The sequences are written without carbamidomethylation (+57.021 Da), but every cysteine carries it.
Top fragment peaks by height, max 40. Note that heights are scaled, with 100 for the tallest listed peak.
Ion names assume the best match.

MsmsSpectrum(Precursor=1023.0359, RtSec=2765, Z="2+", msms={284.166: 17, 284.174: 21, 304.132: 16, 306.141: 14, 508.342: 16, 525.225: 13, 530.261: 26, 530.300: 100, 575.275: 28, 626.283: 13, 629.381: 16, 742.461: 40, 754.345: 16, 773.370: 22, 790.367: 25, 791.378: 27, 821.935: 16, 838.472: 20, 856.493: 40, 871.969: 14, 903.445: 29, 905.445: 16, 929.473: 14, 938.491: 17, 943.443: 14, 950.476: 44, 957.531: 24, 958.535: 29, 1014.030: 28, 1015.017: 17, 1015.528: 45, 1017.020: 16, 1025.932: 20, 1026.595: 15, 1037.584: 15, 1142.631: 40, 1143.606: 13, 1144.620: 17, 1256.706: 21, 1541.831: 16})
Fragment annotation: y2 = 284.174; b3 = 304.132; y4 = 530.300; b6 = 575.275; y5 = 629.381; y6 = 742.461; b8 = 790.367; y15^2+ = 821.935; y7 = 856.493; b9 = 903.445; b10-17 = 943.443; y8 = 957.531; y8 isotope = 958.535; precursor-18^2+ = 1014.030; y10 = 1142.631; y14 = 1541.831
Rank 1: TAMVTASQLGQTNLVFVHK (secure)
Modifications: none | Elemental formula: C90H149N25O27S | Precursor mass error: -9.9 ppm | Intensity explained: 51% | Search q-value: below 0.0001 | Residues the ladder does not order: T1-M3, S7-Q8, G10-Q11, F16-V17, H18-K19

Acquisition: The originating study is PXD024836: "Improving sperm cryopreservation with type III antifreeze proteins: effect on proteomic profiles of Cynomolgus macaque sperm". Recorded for this sample: organism: Macaca fascicularis; material: sperm. Proteolytic enzyme: trypsin. The spectra were recorded on timsTOF Pro.